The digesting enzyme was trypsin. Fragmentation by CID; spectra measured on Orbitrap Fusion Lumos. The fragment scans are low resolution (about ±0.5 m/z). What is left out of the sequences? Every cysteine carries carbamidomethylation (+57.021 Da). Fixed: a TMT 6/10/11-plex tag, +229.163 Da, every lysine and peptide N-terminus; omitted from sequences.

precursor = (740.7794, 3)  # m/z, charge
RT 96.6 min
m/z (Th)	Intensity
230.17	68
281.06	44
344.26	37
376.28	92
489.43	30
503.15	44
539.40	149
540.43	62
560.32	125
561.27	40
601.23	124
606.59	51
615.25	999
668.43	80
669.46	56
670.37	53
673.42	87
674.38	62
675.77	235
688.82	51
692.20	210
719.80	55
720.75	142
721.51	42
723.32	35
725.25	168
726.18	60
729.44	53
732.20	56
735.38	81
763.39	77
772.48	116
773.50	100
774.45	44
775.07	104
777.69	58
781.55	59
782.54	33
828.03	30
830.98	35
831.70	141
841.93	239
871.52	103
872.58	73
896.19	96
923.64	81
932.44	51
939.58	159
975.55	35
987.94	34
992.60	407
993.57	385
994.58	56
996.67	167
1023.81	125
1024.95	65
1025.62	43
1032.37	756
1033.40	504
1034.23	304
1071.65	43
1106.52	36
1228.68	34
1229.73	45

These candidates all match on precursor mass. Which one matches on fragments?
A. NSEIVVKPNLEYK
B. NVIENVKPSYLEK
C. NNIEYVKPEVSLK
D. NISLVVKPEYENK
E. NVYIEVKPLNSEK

NSEIVVKPNLEYK, candidate A.

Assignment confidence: 0.99
Peak annotations: 376.28 y1; 539.40 y2; 668.43 y3; 781.55 y4; 992.60 y6; 675.77 y7^2; 725.25 y8^2; 830.98 y10^2; 344.26 b1; 560.32 b3; 673.42 b4; 772.48 b5; 871.52 b6; 1228.68 b7; 615.25 b7^2; 720.75 b9^2; 841.93 b11^2; 763.39 y4-H2O; 975.55 y6-NH3; 540.43 y2+i; 561.27 b3+i; 782.54 y4+i; 872.58 b6+i